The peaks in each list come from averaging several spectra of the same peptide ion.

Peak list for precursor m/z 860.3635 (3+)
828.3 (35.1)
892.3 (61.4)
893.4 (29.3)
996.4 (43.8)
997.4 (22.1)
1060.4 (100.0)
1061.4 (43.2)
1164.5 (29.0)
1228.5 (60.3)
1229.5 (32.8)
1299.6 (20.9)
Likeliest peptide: GASAETEDADM[+15.9949]ADAPAPAPM[+15.9949]EEDKK
Confidence: 0.60
Not ruled out: other (prob. 0.40)
Peak annotations: y7 = 892.3, y9 = 1060.4, y11 = 1228.5, y12 = 1299.6, y7 isotope = 893.4, y9 isotope = 1061.4, y11 isotope = 1229.5

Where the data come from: Source organism: Zea mays. Peptide fragmentation: HCD. Fragment m/z values are accurate only to about 0.5.